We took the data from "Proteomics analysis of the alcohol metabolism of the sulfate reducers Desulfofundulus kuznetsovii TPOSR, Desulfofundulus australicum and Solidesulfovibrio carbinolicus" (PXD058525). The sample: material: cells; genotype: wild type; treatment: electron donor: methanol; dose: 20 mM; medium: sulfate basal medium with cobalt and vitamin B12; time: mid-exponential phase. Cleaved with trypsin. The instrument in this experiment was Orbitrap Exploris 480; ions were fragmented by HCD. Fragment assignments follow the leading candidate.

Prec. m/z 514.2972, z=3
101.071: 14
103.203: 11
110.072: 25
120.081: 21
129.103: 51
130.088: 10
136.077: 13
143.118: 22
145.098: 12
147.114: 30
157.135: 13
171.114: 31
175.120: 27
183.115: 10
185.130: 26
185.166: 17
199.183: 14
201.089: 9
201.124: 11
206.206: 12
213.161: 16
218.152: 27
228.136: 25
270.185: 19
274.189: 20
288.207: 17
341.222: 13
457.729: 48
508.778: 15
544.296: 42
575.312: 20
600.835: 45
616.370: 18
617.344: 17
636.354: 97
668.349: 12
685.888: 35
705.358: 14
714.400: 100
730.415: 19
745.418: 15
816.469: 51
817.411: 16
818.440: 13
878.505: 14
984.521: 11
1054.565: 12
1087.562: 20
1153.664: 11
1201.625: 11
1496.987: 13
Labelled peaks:
- y1, 147.11
- y2, 218.15
- y5, 575.31
- y9(2+), 508.78
- y10, 1087.56
- y10(2+), 544.30
- y11(2+), 600.84
- y12(2+), 636.35
- y13(2+), 685.89
- y14(2+), 714.40
- b2, 171.11
- b3, 270.19
- b4, 341.22
- y1-H2O, 129.10
- y1-NH3, 130.09
- y2-NH3, 201.12
- a2, 143.12
- int AL-CO, 157.14
- int AL, 185.13
- int EA, 201.09
- int GVA, 228.14
Match: LGVALALGRDVEEAK, confident, 99%
Mass error: +5.0 ppm | Backbone bonds with an ion: 9 of 14 | Neutral mass: 1539.870 Da